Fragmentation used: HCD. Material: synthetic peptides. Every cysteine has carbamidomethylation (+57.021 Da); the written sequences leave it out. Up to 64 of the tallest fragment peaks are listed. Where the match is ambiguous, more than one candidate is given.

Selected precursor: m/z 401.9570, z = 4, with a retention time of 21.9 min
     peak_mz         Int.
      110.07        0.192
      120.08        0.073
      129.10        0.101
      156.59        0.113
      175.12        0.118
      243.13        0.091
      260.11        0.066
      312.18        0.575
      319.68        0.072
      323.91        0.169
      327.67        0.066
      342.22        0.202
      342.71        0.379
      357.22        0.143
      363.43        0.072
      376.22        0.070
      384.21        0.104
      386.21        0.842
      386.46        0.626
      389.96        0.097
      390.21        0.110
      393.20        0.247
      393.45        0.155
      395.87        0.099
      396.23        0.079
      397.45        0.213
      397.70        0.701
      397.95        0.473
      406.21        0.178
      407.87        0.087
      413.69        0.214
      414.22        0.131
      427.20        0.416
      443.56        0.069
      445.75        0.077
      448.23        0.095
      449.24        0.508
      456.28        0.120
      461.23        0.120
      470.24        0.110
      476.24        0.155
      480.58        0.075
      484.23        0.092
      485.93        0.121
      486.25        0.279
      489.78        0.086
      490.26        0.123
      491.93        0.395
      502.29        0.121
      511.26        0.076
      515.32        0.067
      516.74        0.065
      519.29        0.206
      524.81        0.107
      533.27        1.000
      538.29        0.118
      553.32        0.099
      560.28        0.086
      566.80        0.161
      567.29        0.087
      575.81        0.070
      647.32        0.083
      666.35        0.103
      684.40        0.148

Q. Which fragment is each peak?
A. 175.12 is y1, 312.18 is y2, 156.59 is y2^2, 427.20 is y3, 327.67 is y5^2, 413.69 is y7^2, 470.24 is y8^2, 449.24 is y11^3, 491.93 is y12^3, 260.11 is b2, 666.35 is b5, 476.24 is b8^2, 533.27 is b9^2, 647.32 is b11^2, 461.23 is y8-18^2, 397.45 is precursor-18^4, 397.70 is precursor-17^4, 110.07 is Imm-H, 397.95 is precursor-17^4 iso1

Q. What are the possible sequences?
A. MQLRHIGDNIDHR
Certainty: 99%
Lower-ranked matches: n/a

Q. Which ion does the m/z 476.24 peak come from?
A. It is b8^2 at m/z 476.24: the first 8 residues (MQLRHIGD), charge 2+.